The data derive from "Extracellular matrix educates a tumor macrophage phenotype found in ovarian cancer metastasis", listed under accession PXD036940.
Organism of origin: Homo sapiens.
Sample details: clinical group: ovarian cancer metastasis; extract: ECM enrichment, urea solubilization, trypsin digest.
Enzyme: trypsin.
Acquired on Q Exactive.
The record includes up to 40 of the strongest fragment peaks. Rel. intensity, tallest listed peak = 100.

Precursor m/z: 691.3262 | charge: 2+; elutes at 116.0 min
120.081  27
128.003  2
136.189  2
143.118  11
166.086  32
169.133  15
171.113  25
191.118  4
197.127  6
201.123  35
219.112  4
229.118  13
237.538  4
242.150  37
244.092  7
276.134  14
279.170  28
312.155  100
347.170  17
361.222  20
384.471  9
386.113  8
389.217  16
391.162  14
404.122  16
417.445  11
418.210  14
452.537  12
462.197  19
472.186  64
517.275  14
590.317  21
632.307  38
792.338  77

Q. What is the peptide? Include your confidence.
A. AVAFQDC(cam)PVDLF
Confidence: 0.99

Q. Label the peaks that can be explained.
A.
120.08 F immonium
143.12 a2
166.09 y1
169.13 internal-PV-CO
171.11 b2
191.12 internal-AF-CO
197.13 internal-PV
201.12 internal-DL-CO
219.11 internal-AF
229.12 internal-DL
242.15 b3
244.09 internal-QD
276.13 internal-FQ
279.17 y2
312.16 internal-PVD
347.17 internal-AFQ
361.22 a4
389.22 b4
391.16 internal-FQD
404.12 internal-QDC(cam)
462.20 internal-AFQD
472.19 internal-DC(cam)PV
517.28 b5
590.32 y5
632.31 b6
792.34 b7